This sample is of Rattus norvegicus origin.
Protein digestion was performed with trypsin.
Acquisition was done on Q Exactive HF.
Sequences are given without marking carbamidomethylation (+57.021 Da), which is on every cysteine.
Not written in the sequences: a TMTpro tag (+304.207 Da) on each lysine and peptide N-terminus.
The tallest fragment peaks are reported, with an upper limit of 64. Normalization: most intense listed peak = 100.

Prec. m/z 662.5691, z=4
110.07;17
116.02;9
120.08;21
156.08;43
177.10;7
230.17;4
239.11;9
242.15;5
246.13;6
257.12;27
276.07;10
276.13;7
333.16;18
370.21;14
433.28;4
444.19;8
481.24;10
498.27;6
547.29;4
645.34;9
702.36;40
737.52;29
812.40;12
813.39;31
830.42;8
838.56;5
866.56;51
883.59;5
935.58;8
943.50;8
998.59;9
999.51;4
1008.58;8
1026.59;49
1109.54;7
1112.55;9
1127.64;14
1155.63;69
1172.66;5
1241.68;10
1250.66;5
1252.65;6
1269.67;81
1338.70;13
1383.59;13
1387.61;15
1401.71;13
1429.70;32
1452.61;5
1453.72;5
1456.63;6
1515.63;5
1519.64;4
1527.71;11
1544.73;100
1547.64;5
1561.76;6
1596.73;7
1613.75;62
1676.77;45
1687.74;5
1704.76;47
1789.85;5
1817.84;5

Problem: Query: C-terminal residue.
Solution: It is histidine (H).

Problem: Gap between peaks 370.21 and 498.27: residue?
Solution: A residue mass of 128.06, that of glutamine (Q), matches the observed gap of 128.06.

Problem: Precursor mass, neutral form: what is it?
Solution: Using (m/z − 1.00728) × 4, the mass is 2646.247 Da.

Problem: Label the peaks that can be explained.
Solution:
156.08,y1
257.12,y2
370.21,y3
498.27,y4
645.34,y5
702.36,y6
830.42,y7
943.50,y8
737.52,b1
866.56,b2
1026.59,b3
1155.63,b4
1269.67,b5
1429.70,b6
1544.73,b7
1704.76,b8
1817.84,b9
239.11,y2-H2O
481.24,y4-NH3
812.40,y7-H2O
813.39,y7-NH3
1008.58,b3-H2O
1252.65,b5-NH3
1527.71,b7-NH3
1687.74,b8-NH3
838.56,a2
998.59,a3
1127.64,a4
1241.68,a5
1401.71,a6
1676.77,a8
1789.85,a9
242.15,int. LQ
276.07,int. CD
276.13,int. FQ
333.16,int. QGF
110.07,Imm-H
120.08,Imm-F

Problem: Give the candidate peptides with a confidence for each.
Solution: KECENCDCLQGFQLTH
Probability: 0.99